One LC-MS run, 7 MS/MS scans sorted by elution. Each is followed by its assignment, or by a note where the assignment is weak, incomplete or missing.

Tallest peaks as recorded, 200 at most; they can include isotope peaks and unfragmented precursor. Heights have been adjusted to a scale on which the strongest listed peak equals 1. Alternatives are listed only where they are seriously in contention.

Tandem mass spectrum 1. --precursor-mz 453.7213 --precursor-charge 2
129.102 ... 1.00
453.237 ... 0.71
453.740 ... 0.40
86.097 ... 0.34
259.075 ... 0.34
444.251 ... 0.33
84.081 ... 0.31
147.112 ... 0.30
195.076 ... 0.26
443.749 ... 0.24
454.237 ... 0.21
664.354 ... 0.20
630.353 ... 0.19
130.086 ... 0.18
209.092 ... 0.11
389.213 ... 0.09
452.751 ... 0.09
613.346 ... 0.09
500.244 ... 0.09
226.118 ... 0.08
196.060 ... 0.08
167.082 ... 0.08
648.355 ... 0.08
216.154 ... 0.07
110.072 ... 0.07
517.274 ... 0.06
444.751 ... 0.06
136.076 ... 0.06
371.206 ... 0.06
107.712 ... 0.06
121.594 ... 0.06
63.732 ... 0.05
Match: EM(+15.99)LQQNK (confidence 90%)
Modifications: oxidation on M2
Bonds covered: 4 of 6
Order not fixed by the main ion series: E1-M2, Q5-N6
Peaks accounted for:
147.112: y1
389.213: y3
517.274: y4
630.353: y5
129.102: y1-H2O
130.086: y1-NH3
371.206: y3-H2O
500.244: y4-NH3
259.075: b2-H2O
84.081: K-NH3 immonium
86.097: L/I immonium

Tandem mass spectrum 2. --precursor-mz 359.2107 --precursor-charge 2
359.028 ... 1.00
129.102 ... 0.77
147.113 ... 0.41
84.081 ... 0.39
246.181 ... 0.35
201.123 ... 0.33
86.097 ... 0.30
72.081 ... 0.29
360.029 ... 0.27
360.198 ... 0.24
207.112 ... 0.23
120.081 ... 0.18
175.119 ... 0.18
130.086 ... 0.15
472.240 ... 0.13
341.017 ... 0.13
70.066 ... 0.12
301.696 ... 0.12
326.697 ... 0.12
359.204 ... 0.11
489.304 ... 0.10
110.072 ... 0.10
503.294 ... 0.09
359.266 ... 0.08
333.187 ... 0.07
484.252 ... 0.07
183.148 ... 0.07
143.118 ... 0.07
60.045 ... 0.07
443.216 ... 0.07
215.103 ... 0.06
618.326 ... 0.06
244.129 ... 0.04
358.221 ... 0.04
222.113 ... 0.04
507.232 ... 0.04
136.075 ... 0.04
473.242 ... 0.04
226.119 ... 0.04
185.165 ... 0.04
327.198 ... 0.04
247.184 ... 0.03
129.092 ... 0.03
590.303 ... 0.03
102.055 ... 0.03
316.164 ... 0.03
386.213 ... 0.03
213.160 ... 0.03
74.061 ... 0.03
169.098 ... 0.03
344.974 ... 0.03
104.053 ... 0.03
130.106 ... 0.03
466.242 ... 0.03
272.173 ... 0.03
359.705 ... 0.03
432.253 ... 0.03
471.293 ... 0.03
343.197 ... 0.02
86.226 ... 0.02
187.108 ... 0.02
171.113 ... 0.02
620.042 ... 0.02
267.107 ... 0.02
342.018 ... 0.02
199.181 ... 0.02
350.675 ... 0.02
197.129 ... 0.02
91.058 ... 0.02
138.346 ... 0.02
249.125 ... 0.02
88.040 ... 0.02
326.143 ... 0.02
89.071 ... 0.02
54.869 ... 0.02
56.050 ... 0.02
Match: no confident match

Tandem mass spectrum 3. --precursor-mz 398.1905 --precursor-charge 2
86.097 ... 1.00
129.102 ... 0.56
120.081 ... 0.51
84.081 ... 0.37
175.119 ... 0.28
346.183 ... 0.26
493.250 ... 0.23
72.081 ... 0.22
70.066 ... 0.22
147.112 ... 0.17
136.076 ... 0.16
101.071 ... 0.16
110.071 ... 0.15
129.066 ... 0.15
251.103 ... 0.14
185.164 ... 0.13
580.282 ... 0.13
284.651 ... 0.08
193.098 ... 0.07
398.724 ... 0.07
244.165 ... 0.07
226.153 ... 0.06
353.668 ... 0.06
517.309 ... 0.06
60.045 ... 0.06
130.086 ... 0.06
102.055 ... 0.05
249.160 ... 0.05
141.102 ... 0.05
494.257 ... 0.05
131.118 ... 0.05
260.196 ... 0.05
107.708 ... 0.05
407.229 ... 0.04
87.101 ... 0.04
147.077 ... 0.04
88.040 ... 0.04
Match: AGSSFGNR (confidence 90%)
Modifications: none
Bonds covered: 5 of 7
Protein match: RRM domain-containing protein (100115497, A0A7M7M6K2)
Order not fixed by the main ion series: A1-G2, G6-N7
Peaks accounted for:
175.119: y1
346.183: y3
493.250: y4
580.282: y5
129.066: b2
353.668: y7-H2O++
101.071: a2
60.045: S immonium
120.081: F immonium
494.257: y4 isotope

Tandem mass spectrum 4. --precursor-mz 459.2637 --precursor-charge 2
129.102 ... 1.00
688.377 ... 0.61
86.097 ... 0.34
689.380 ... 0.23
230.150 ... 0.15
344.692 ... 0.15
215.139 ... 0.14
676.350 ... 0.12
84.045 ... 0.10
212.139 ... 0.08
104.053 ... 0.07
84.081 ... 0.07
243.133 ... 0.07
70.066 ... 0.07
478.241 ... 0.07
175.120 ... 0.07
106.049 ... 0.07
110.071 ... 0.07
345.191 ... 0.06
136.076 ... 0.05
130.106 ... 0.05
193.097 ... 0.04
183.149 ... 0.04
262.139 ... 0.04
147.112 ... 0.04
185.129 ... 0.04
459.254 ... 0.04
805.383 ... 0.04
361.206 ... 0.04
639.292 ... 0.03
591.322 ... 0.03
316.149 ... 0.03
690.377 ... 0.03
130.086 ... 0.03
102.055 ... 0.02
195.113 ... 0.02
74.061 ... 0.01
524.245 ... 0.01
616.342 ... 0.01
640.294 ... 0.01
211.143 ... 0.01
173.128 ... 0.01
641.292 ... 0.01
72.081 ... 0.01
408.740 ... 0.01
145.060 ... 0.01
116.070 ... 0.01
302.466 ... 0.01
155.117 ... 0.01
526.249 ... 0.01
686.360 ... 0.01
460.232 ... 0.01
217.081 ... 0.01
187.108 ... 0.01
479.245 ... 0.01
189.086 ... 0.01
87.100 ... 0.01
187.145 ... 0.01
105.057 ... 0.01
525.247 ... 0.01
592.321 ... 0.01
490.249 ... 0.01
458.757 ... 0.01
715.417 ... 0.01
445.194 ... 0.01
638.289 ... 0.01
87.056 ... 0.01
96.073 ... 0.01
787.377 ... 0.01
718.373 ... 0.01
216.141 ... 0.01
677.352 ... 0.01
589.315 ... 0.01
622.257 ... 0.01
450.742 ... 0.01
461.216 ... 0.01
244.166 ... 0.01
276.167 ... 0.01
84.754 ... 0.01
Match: no peptide assigned

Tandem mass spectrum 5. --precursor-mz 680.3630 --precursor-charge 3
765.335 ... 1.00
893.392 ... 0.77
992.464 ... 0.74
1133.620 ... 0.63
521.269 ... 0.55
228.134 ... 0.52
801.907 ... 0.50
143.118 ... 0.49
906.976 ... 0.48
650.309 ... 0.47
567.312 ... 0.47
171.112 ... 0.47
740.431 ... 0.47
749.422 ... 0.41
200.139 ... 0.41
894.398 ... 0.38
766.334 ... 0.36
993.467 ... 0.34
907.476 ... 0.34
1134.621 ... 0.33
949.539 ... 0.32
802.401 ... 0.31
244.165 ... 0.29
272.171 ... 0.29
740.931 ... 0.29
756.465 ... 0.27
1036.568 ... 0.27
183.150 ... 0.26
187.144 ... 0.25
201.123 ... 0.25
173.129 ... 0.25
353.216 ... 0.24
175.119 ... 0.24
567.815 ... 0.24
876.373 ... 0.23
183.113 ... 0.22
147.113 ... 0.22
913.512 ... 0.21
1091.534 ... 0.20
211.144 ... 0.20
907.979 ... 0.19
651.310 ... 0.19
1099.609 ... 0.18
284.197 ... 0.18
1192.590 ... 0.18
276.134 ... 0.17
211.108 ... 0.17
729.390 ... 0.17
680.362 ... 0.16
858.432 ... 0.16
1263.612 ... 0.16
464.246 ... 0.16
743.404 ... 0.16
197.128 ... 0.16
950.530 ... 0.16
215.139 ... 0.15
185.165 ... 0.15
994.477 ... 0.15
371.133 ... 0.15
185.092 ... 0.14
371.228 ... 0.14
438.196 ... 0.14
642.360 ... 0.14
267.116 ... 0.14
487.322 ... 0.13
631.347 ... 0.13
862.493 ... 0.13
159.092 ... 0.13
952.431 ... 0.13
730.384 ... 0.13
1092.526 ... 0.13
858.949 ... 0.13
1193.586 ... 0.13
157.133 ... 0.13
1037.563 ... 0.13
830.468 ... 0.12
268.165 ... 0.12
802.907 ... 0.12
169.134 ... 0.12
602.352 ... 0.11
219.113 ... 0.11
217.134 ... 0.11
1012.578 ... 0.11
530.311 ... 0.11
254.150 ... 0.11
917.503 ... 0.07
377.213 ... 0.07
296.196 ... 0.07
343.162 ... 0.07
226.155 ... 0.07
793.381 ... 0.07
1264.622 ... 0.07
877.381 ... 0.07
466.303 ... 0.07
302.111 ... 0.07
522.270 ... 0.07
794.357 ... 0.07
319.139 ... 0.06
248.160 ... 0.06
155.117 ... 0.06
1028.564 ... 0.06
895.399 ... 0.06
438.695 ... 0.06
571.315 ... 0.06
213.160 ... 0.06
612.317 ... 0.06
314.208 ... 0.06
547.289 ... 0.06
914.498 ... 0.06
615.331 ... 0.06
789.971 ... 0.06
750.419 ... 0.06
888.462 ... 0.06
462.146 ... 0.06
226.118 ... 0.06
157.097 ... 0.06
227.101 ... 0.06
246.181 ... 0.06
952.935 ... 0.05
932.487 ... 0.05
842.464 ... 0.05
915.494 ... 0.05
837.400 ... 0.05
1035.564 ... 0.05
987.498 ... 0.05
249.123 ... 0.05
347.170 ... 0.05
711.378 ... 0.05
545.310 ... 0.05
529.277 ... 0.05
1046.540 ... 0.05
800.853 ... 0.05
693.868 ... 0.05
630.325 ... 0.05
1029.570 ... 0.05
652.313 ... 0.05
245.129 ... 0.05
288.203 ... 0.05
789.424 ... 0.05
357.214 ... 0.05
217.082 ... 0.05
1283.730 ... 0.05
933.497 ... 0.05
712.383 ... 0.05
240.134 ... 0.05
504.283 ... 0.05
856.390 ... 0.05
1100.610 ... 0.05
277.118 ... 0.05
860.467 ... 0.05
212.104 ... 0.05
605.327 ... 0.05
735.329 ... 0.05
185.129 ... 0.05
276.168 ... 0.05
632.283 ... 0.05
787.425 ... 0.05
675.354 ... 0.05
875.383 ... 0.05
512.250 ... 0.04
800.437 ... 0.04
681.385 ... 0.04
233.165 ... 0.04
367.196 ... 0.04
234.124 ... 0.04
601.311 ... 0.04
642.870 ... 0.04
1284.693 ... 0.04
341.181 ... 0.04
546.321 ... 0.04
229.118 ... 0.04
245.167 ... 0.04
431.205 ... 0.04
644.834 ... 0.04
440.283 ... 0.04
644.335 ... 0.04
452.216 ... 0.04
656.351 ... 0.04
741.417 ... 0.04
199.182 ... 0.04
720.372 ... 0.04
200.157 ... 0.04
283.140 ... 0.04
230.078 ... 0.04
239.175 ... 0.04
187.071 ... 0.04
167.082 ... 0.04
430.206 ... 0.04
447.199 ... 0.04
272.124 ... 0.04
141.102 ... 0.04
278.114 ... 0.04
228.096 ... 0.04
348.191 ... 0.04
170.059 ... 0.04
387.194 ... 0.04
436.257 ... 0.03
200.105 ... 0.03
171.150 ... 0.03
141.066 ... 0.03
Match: none found
Some peaks fit a peptide that may have been co-isolated: INPSSIFDIQVK, charge 2, m/z 680.88; its peaks: y1 147.113, b2 228.134, y2 246.181, y4 487.322, y5 602.352, y6 749.422, y8 949.539, y9 1036.568, y10 1133.620

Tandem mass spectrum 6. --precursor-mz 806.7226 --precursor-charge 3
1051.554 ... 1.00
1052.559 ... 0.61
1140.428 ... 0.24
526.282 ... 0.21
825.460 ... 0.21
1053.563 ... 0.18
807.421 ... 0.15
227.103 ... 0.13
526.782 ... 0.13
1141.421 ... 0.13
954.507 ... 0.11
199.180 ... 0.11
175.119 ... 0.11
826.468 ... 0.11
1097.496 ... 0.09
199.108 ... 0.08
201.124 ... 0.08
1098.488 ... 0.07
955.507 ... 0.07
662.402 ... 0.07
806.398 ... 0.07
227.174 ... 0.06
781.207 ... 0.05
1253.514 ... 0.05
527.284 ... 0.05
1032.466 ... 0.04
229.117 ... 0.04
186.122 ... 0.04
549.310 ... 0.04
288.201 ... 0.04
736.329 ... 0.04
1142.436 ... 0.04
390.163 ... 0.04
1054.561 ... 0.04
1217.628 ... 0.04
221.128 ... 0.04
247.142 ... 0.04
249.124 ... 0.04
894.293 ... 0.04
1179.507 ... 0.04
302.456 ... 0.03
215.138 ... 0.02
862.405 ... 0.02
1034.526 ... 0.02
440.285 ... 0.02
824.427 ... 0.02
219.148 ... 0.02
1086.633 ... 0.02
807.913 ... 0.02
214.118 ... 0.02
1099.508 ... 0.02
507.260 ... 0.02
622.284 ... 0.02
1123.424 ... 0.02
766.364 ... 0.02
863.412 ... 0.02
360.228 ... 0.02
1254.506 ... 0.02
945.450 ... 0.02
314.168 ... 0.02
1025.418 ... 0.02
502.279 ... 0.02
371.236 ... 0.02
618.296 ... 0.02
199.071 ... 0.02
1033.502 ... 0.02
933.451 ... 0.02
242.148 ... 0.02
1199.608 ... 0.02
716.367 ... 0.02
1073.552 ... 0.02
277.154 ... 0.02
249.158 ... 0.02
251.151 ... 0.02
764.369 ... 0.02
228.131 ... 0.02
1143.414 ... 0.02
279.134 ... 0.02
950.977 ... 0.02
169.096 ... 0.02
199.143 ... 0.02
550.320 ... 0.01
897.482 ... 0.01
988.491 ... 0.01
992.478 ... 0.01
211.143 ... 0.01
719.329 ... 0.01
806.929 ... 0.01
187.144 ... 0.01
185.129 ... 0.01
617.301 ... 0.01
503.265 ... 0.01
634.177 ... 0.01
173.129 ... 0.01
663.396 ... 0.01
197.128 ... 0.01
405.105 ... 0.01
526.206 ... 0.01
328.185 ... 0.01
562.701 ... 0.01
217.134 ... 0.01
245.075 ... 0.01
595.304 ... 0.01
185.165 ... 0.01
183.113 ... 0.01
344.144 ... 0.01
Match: no confident match
Some peaks fit a peptide that may have been co-isolated: VFIM(+15.99)DNC(+57.02)EDLIPEYLNFIR, charge 3, m/z 806.39; its peaks: y1 175.119, b2 247.142, y2 288.201, b3 360.228, b4 507.260, y4 549.310, y5 662.402, b6 736.329, y6 825.460, y7 954.507, y8 1051.554, b9 1140.428, b10 1253.514

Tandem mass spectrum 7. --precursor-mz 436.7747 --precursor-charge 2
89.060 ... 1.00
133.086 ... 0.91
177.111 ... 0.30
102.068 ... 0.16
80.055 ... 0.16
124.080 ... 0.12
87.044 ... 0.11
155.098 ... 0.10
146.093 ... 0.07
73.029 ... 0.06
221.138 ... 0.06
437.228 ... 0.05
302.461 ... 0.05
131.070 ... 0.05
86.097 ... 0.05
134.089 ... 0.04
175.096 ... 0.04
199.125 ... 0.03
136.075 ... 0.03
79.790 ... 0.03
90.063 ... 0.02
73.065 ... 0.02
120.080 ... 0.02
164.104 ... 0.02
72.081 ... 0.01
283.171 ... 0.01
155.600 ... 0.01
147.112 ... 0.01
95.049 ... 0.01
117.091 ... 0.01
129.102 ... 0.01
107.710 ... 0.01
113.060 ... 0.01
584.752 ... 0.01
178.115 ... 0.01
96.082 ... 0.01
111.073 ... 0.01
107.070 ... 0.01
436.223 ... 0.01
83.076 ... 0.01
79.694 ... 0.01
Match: none found

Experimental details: Sample origin: Nasonia vitripennis. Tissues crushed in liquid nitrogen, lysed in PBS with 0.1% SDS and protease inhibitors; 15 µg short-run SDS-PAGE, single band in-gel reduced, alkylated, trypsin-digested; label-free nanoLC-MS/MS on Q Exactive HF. enzyme=trypsin. Measured on Q Exactive HF.